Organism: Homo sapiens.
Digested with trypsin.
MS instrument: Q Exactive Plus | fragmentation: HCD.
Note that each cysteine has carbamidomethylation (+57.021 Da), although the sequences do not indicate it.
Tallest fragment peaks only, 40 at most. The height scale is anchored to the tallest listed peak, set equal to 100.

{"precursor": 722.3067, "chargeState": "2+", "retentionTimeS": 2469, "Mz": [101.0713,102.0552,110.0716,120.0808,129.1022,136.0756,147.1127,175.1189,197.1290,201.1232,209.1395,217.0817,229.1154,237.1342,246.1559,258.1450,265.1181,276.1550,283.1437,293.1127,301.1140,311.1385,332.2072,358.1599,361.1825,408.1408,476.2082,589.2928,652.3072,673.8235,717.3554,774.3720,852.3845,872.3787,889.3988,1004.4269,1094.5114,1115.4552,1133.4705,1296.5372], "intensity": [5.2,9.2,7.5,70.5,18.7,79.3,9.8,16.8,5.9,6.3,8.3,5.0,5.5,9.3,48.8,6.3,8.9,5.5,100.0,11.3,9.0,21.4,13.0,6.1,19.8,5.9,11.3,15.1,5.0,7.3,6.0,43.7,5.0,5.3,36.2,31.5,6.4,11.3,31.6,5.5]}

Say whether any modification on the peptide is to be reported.
Yes. Modification list: deamidation on N5.

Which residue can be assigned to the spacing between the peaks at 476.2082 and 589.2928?
The gap equals 113.0846 and corresponds to leucine or isoleucine (L/I), which has a residue mass of 113.0841.

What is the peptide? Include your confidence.
FYEDN(deam)GQLDDAR - 99%

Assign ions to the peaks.
101.0713	immonium Q
102.0552	immonium E
120.0808	immonium F
136.0756	immonium Y
175.1189	y1
246.1559	y2
265.1181	internal YE-CO
283.1437	a2
293.1127	internal YE
301.1140	internal N(deam)GQ
311.1385	b2
361.1825	y3
408.1408	internal YED
476.2082	y4
589.2928	y5
717.3554	y6
774.3720	y7
872.3787	y8-NH3
889.3988	y8
1004.4269	y9
1115.4552	y10-H2O
1133.4705	y10
1296.5372	y11

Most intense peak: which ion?
That peak, m/z 283.1437, is a2: the first 2 residues (FY), charge 1+, minus CO.